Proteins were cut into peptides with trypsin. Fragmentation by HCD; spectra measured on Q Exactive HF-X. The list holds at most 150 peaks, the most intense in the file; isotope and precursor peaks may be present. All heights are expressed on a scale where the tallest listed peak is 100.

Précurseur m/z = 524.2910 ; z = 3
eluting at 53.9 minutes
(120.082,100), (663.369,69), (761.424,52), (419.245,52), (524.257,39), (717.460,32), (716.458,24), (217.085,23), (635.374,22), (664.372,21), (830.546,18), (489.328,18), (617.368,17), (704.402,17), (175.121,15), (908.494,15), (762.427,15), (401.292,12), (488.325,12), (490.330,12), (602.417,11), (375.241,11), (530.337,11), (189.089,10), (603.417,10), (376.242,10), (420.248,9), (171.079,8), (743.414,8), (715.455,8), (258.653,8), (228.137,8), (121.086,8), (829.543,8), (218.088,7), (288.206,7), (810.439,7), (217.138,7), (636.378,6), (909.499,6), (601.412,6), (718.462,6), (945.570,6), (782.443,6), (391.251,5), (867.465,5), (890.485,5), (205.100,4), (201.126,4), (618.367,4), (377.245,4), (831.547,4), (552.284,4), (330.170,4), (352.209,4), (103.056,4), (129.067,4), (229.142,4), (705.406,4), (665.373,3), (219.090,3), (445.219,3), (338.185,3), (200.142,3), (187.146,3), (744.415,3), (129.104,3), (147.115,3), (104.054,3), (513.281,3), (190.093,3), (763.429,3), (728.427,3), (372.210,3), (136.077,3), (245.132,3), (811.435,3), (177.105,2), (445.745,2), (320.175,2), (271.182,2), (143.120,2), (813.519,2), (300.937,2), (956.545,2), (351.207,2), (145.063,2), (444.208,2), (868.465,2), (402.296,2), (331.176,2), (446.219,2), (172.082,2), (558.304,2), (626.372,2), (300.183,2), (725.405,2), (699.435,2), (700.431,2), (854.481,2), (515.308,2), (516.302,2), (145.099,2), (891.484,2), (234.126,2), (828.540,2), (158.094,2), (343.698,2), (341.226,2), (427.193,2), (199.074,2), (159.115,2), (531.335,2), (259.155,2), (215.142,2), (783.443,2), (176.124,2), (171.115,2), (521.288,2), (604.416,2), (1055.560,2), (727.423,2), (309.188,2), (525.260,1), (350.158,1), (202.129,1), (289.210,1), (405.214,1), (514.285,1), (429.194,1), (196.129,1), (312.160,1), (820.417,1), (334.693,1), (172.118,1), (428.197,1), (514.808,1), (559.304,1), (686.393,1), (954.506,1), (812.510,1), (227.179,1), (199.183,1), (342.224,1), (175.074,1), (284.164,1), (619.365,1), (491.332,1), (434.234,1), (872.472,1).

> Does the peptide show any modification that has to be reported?
The answer is no.

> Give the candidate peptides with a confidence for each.
RYVPFFGSSELLR (firm, 99%)

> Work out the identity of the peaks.
120.08 imm(F)
121.09 imm(F) iso1
136.08 imm(Y)
145.06 GS internal
158.09 y1-NH3
175.07 SS internal
175.12 y1
176.12 y1 iso1
177.11 FG-CO internal
199.18 LL-CO internal
205.10 FG internal
217.14 PF-CO internal
227.18 LL internal
245.13 PF internal
258.65 b4 2+
259.16 b4 2+ iso1
271.18 y2-NH3
288.21 y2
289.21 y2 iso1
300.18 y5-H2O 2+
309.19 y5 2+
320.18 b2
343.70 y6-H2O 2+
372.21 y7-H2O 2+
391.25 a3
401.29 y3
402.30 y3 iso1
419.25 b3
420.25 b3 iso1
434.23 b7 2+
445.75 y8-H2O 2+
516.30 b4
530.34 y4
617.37 y5
618.37 y5 iso1
635.37 a5
636.38 a5 iso1
663.37 b5
664.37 b5 iso1
665.37 b5 iso2
686.39 y6-H2O
704.40 y6
705.41 y6 iso1
743.41 y7-H2O
744.42 y7-H2O iso1
761.42 y7
762.43 y7 iso1
763.43 y7 iso2
782.44 a6
783.44 a6 iso1
810.44 b6
867.47 b7
868.47 b7 iso1
890.49 y8-H2O
891.48 y8-H2O iso1
908.49 y8
909.50 y8 iso1
1055.56 y9
Probably mixed in: TDINLLSLR (2+), giving b2 217.09, b3 330.17, y3 375.24, y4 488.33, y5 601.41, y6 715.46, y7 828.54